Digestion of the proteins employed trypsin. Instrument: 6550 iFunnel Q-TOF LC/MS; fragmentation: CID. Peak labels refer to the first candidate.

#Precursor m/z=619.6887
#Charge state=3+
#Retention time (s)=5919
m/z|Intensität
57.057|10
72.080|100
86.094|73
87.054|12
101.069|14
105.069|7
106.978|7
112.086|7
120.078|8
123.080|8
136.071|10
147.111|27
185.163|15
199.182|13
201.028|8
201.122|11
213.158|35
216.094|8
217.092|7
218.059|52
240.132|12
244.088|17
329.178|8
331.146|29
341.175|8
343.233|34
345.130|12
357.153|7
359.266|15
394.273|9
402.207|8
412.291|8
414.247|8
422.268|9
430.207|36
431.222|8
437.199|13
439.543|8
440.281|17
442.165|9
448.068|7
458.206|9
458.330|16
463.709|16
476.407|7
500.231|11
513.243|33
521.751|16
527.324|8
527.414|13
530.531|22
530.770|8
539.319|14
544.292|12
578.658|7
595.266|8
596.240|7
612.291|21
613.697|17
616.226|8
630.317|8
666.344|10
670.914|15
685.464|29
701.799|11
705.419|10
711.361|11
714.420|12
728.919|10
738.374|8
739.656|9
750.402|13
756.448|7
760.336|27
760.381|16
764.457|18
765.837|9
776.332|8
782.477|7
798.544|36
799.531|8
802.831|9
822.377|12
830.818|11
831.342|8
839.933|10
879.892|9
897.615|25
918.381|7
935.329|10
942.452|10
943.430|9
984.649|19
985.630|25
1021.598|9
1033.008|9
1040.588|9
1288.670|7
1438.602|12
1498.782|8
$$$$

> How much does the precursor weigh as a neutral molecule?
M = (m/z − 1.00728) × 3 = 1856.044 Da.

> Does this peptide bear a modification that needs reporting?
Yes, specifically carbamidomethylation on C2.

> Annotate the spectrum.
72.080 is V immonium, 86.094 is L/I immonium, 218.059 is b2, 430.207 is b4, 798.544 is y7, 213.158 is int IV, 343.233 is y6++, 331.146 is b3, 685.464 is y6, 147.111 is y1, 760.336 is b7, 897.615 is y8, 984.649 is y9, 613.697 is prec-H2O+++, 458.330 is y4, 185.163 is int IV-CO, 359.266 is y3, 670.914 is y12++, 714.420 is y13++, 87.054 is N immonium, 201.122 is int LS, 942.452 is b9-H2O, 705.419 is y13-H2O++, 943.430 is b9-NH3, 1498.782 is b14

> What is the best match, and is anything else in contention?
GC[+57.0215]IVSQDLSVLNLVIVK
Confidence: very high

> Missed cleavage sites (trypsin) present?
No.

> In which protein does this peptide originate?
non-specific serine/threonine protein kinase (L484_012739, W9RID5, Morus notabilis), residues 442 to 458 (not unique: other genes encoding it, 1).

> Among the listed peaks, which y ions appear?
y1, y3, y4, y6, y7, y8, y9, y12 and y13.